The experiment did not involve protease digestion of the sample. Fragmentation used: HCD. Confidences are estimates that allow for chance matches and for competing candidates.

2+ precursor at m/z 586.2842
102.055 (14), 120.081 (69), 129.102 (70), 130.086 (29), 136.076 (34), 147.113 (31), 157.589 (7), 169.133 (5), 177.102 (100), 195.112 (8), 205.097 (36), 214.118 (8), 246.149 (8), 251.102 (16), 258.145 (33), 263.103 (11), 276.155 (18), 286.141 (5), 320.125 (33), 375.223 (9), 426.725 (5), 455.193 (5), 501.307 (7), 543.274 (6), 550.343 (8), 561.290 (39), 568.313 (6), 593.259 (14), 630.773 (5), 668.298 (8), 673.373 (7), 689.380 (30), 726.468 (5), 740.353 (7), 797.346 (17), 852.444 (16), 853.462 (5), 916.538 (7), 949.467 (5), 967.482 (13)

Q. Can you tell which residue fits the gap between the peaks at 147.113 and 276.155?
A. The distance between the peaks is 129.042, which fits the residue mass of glutamate (E), 129.043.

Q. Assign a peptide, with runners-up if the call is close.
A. GFDYKGEVEK
Probability: 0.99

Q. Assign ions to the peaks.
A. 102.055 (immonium E); 120.081 (immonium F); 129.102 (y(1)-H2O); 130.086 (y(1)-NH3); 136.076 (immonium Y); 147.113 (y(1)); 177.102 (a(2)); 205.097 (b(2)); 258.145 (y(2)-H2O); 263.103 (int(FD)); 276.155 (y(2)); 286.141 (int(GEV)); 320.125 (b(3)); 375.223 (y(3)); 426.725 (y(7)++); 543.274 (y(5)-H2O); 561.290 (y(5)); 668.298 (b(6)); 689.380 (y(6)); 797.346 (b(7)); 852.444 (y(7)); 949.467 (y(8)-H2O); 967.482 (y(8))